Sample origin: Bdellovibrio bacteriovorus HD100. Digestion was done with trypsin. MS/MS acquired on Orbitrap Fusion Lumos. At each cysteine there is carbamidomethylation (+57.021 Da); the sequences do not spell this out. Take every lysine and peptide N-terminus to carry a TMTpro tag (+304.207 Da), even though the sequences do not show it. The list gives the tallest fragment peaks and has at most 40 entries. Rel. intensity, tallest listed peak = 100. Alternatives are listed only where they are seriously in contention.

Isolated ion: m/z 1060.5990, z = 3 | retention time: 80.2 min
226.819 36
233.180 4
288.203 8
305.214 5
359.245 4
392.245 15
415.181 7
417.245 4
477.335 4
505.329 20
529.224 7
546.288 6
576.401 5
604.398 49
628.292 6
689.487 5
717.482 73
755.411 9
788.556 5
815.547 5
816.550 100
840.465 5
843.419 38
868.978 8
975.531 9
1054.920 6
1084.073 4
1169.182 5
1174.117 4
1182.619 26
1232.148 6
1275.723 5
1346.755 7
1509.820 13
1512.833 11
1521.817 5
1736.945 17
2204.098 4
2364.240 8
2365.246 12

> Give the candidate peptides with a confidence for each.
SIVLVPTTDNVGGIYAKPAEEELR
Confidence: 0.99

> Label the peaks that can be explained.
288.20,y2
417.25,y3
546.29,y4
843.42,y7
1275.72,y8
1346.76,y9
1509.82,y10
755.41,y10 2+
840.47,y12 2+
1736.95,y13
868.98,y13 2+
975.53,y15 2+
2364.24,y19
1182.62,y19 2+
1232.15,y20 2+
392.25,b1
505.33,b2
604.40,b3
717.48,b4
816.55,b5
1169.18,b17 2+
477.34,a2
576.40,a3
689.49,a4
788.56,a5
1054.92,precursor-NH3 3+
415.18,internal PTTD
529.22,internal PTTDN
628.29,internal PTTDNV
305.21,cleaved tag
2365.25,y19 isotope

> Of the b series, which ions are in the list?
b1, b2, b3, b4, b5 and b17.